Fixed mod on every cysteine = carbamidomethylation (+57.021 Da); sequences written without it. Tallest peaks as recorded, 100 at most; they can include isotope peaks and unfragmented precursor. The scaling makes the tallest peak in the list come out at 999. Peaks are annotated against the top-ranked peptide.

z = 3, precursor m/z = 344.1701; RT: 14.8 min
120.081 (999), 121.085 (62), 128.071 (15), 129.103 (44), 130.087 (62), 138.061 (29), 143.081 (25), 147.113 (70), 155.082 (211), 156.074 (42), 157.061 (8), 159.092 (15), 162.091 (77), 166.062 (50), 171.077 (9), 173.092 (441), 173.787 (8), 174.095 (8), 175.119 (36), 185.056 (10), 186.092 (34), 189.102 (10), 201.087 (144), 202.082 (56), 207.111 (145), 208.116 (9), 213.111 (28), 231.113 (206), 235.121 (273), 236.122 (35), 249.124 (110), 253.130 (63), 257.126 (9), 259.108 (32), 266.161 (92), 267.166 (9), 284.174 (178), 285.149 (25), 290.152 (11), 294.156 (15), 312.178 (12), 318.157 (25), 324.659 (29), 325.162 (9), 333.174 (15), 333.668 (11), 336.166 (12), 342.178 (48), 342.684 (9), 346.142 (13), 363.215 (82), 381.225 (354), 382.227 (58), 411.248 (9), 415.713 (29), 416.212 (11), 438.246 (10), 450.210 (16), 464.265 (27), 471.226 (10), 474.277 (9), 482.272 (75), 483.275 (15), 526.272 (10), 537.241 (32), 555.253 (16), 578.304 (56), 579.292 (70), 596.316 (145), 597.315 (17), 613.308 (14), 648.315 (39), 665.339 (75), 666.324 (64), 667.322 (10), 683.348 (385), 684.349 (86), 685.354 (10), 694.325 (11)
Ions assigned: 120.081: imm F | 173.092: a2 | 683.348: y6 | 381.225: y3 | 235.121: int(PH) | 284.174: y2 | 596.316: y5 | 201.087: b2 | 266.161: y2-H2O | 684.349: y6+i | 363.215: y3-H2O | 482.272: y4 | 665.339: y6-H2O | 147.113: y1 | 579.292: y5-NH3 | 666.324: y6-NH3 | 121.085: imm F+i | 130.087: y1-NH3 | 382.227: y3+i | 202.082: int(SN) | 578.304: y5-H2O | 342.178: y6²⁺ | 129.103: y1-H2O | 236.122: int(PH)+i | 415.713: y7²⁺ | 464.265: y4-H2O | 318.157: int(TPH-H2O) | 597.315: y5+i | 450.210: int(NTPH) | 483.275: y4+i | 333.174: y6-H2O²⁺ | 336.166: int(TPH) | 333.668: y6-NH3²⁺ | 416.212: y7²⁺+i | 685.354: y6+2i | 471.226: y8-H2O²⁺ | 667.322: y6-NH3+i | 267.166: y2-H2O+i | 174.095: a2+i
Top candidate: AEFSNTPHK
Estimated confidence: confident
Modified residues: none | Elemental formula: C45H67N13O15 | Bonds covered: 7 of 8 | Species: Brucella abortus | Observed mass: 1029.488 Da | Stretches of unproven order: A1-E2

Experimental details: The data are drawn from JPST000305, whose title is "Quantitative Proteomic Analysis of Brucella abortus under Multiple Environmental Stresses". The sample originates from Brucella abortus. The sample: strain: 104-M; material: cells. Proteins were digested with trypsin. Spectra from Q Exactive.